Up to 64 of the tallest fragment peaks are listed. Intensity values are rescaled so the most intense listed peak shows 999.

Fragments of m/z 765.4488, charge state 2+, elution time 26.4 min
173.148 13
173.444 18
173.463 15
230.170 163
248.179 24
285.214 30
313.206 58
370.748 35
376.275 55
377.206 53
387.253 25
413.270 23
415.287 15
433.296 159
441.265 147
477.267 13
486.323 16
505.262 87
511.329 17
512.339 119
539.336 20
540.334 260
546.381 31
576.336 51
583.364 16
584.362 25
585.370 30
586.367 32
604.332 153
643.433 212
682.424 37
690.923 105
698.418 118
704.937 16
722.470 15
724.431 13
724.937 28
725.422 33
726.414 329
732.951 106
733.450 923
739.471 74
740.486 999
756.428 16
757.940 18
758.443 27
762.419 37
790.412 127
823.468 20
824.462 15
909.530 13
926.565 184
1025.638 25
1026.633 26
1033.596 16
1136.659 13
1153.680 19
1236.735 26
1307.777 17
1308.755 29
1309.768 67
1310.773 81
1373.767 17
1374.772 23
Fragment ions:
ion	m/z
y1+ +K[+229.1629]	376.275
y2+ +G	433.296
y3+ +I	546.381
y4+ +P	643.433
y5+ +P	740.486
y5++	370.748
y6+ +W	926.565
y7+ +V	1025.638
b1+ +[+229.1629]-M[+15.9949]	377.206
b2+ +Q	505.262
b3+ +V	604.332
b4+ +W	790.412
y2-H2O+	415.287
y8-NH3+	1136.659
b2-CH4SO+	441.265
b3-CH4SO+	540.334
b4-CH4SO+	726.414
b5-CH4SO+	823.468
b7-CH4SO+	1033.596
a2+	477.267
a3+	576.336
a4+	762.419
p-CH4SO++	733.450
tag ion	230.170
y7+ 13C	1026.633
Top candidate: [+229.1629]-M[+15.9949]QVWPPIGK[+229.1629], secure, 99%
Chemical formula: C66[13C]8H118N14[15N]2O16S; Calculated mass: 1528.8842 Da; Precursor mass error: -0.7 ppm; Bonds covered: 8 of 8; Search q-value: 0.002; Specificity: one end was not made by the enzyme

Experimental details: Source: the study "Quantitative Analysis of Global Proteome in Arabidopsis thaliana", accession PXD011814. The sample was obtained from Arabidopsis thaliana. Conditions of this sample: material: seedling. The digesting enzyme was trypsin. Spectra from Q Exactive, fragmentation method HCD.